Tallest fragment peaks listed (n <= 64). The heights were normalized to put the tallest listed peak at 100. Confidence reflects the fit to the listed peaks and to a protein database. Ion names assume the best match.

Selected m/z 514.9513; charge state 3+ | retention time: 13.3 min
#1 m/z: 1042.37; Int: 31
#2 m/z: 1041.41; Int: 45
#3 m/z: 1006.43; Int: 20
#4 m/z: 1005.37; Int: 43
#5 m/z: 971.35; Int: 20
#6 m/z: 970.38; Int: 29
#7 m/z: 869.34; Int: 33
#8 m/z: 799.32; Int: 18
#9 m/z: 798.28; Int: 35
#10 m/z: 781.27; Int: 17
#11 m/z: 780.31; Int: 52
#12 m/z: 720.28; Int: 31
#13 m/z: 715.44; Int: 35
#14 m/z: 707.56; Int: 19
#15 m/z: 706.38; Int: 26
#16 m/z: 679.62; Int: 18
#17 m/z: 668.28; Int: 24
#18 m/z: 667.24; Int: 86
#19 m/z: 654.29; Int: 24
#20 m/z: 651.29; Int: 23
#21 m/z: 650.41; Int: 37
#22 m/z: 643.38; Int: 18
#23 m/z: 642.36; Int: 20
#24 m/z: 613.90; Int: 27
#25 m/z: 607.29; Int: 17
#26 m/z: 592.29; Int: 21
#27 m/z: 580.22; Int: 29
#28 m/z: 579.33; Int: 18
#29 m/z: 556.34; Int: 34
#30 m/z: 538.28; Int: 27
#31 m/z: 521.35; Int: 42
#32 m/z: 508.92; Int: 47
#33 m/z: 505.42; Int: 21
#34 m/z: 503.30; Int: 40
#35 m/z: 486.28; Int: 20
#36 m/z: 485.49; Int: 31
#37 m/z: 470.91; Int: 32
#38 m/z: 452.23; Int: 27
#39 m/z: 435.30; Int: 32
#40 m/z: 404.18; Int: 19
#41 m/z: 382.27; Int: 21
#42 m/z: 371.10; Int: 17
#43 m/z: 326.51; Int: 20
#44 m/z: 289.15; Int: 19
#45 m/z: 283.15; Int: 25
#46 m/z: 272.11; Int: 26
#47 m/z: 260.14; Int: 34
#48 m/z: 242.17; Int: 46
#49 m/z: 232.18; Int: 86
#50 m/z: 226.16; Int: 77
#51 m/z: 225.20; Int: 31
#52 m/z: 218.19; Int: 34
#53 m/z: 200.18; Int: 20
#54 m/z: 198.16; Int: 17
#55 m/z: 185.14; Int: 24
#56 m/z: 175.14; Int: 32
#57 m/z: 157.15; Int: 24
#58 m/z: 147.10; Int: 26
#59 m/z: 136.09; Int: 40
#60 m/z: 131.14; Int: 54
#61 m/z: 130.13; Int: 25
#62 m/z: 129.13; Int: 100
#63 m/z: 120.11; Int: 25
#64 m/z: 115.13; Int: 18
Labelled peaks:
m/z 175.14: y1 +R
m/z 289.15: y2 +N
m/z 452.23: y3 +Y
m/z 580.22: y4 +Q
m/z 667.24: y5 +S
m/z 780.31: y6 +L
m/z 1005.37: y8 +PQ
m/z 503.30: y8^2
m/z 679.62: y11^2 +KPQ
m/z 715.44: y12^2 +A
m/z 185.14: b2 +IA
m/z 538.28: b5 +KPQ
m/z 272.11: y2-NH3
m/z 508.92: p-H2O^3
m/z 136.09: immonium Y
m/z 668.28: y5 isotope
m/z 781.27: y6 isotope
m/z 1006.43: y8 isotope
Possible peptides: {"IAKPQPQLSQYNR": 0.99}
PTMs: none
Calculated mass: 1541.8314 Da
Precursor error: +0.4 ppm
Cleavages seen: 9 of 12
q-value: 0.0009
Protein's organism: Drosophila melanogaster
Neutral mass: 1541.832 Da

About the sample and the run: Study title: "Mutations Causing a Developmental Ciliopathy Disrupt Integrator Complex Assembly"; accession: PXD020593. Species listed for the study: Drosophila melanogaster and Homo sapiens. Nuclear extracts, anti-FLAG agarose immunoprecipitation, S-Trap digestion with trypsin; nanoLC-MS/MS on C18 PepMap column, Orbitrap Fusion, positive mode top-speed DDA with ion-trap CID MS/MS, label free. Sample conditions: strain: S2. The proteins were cleaved with trypsin. Data were collected on Orbitrap Fusion. MS2 resolution: low (0.5 m/z tolerance).